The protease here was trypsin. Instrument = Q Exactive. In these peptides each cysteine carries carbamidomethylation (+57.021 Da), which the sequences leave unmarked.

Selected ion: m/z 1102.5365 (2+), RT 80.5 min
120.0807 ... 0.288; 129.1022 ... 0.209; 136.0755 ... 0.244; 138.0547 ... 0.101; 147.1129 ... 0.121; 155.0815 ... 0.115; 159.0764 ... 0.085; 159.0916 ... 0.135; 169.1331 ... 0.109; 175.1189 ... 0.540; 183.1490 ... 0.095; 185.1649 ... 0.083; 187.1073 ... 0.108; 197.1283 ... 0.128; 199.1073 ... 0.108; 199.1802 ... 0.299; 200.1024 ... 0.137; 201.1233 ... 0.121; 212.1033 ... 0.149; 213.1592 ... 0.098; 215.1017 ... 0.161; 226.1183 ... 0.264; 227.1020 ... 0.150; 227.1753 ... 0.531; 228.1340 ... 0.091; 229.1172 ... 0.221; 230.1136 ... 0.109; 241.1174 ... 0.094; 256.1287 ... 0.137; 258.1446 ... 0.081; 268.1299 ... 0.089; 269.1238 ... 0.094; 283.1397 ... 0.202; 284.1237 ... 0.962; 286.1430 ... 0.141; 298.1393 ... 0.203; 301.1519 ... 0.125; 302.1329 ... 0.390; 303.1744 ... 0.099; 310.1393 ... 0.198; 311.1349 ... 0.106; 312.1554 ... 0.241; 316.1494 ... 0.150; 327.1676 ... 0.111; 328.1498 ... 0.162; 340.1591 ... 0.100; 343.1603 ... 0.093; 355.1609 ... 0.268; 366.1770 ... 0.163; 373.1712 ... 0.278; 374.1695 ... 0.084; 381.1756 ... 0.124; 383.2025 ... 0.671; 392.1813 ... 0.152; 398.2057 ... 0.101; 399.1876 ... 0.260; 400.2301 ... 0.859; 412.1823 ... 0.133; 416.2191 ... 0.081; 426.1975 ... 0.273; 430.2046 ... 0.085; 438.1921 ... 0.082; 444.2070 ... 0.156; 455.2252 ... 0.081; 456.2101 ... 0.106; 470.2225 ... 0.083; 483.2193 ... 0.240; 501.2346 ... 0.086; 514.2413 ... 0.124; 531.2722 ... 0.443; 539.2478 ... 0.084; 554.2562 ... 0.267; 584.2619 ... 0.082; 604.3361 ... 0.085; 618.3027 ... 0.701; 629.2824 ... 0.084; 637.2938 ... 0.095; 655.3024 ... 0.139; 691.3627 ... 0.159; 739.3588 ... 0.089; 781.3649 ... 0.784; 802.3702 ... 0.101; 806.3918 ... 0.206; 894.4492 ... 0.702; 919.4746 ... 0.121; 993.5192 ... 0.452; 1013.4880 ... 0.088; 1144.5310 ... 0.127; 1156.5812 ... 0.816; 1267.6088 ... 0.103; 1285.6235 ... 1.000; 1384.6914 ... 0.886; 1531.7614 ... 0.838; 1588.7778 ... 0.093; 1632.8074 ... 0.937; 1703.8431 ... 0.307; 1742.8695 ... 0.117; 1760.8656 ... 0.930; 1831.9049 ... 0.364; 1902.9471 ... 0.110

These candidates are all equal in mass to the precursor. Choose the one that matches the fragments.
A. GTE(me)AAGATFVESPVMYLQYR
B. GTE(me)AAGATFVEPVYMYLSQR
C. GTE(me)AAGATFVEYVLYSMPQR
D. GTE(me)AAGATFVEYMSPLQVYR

C, GTE(me)AAGATFVEYVLYSMPQR. How many b and y ions does each candidate match? 15 for A, 16 for B, 22 for C and 16 for D.

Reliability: 0.85
Peak identities:
y10 1285.6235
b3-H2O 284.1237
y13 1632.8074
y15 1760.8656
y11 1384.6914
y3 400.2301
y12 1531.7614
y9 1156.5812
y6 781.3649
y7 894.4492
y5 618.3027
y3-NH3 383.2025
y1 175.1189
y8 993.5192
y4 531.2722
b3 302.1329
y16 1831.9049
y14 1703.8431
imm. F 120.0807
b4 373.1712
b5-H2O 426.1975
b4-H2O 355.1609
b7-H2O 554.2562
internal-PQ 226.1183
imm. Y 136.0755
b6-H2O 483.2193
internal-VE 229.1172
internal-TE(me)A-H2O 298.1393
internal-E(me)A 215.1017
b5 444.2070
internal-VEY 392.1813
internal-TE(me)A 316.1494
internal-GAT-H2O 212.1033
b8-H2O 655.3024
internal-AAG 200.1024
internal-AGAT 301.1519
y4-NH3 514.2413
internal-VE-CO 201.1233
y15-H2O 1742.8695
y17 1902.9471
internal-GAT 230.1136
internal-E(me)A-CO 187.1073
y10-H2O 1267.6088
b9-H2O 802.3702
y2 303.1744
internal-VL 213.1592
internal-E(me)AAG 343.1603
b6 501.2346
b2 159.0764
internal-FVEY 539.2478
internal-VEY-H2O 374.1695
internal-VL-CO 185.1649